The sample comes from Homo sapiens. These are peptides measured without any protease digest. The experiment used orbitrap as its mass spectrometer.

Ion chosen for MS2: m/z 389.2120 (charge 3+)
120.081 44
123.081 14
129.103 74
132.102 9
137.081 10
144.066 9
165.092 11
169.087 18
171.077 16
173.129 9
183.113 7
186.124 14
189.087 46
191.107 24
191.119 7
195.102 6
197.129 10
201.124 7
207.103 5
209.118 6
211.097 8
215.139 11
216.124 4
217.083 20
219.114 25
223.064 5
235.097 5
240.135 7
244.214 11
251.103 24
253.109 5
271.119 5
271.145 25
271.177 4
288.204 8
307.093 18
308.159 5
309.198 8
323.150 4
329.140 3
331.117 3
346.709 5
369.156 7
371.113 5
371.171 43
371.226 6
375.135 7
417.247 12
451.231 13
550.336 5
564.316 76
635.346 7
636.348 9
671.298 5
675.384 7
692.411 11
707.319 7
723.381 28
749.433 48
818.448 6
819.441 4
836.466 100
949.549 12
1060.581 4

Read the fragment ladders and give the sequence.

Precursor: m/z 389.2120; charge: 3+; neutral mass: 1164.614 Da.

Reading from the C-terminal end, the y series starts at water plus a proton (19.018):
y1 132.102: +113.084 = L/I
y2 288.204: +156.102 = R
y3 417.247: +129.043 = E
y4 564.316: +147.069 = F
y5 692.411: +128.095 = K
y6 749.433: +57.022 = G
y7 836.466: +87.033 = S
y8 949.549: +113.083 = L/I
What is left from the last y ion to MH+: 216.07 = a gap that may be D + T, or E + S (this step gives no order)

These singly charged ions give only part of the sequence: [216.07 Da]LSGKFERL. L = Leu or Ile.

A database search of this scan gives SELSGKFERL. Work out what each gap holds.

SE accounts for the 216.07 gap (calc. 216.075).
Total: 1164.614 Da calculated, 1164.614 Da from the precursor.

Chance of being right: 99%
Marked peaks: y7 836.466, y4 564.316, y6 749.433, a2 189.087, F immonium 120.081, b2 217.083, int. GK 186.124, y8 949.549, y3 417.247, y5 692.411, int. LS-CO 173.129, y1 132.102, y2 288.204, y5-NH3 675.384, int. LS 201.124, int. LS-H2O 183.113, y7-H2O 818.448, y5++ 346.709, y9-H2O 1060.581, y7-NH3 819.441, y2-NH3 271.177